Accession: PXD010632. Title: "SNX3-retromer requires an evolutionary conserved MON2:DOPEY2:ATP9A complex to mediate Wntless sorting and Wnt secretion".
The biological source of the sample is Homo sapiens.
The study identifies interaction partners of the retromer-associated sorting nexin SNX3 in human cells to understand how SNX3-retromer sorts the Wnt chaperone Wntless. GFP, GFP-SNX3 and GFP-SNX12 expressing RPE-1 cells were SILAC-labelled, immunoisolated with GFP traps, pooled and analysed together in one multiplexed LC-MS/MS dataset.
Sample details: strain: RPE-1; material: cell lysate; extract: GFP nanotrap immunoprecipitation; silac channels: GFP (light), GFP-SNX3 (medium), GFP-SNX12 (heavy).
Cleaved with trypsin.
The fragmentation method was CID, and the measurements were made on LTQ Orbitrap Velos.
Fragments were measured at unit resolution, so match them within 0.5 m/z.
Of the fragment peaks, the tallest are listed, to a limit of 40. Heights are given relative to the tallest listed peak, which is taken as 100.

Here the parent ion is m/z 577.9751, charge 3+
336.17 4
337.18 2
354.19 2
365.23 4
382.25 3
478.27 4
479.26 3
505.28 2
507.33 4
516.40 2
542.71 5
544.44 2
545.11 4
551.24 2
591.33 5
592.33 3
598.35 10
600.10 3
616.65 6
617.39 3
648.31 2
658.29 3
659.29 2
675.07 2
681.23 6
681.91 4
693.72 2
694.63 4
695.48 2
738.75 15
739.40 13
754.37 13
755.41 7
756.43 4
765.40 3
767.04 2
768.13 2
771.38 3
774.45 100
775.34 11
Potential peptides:
1. ALADENEFVR[Label:13C(6)]DTALR[Label:13C(6)]	0.80
Precursor neutral mass: 1730.903 Da
What each peak is: {"y3": 365.23, "y12²⁺": 738.75, "y13²⁺": 774.45}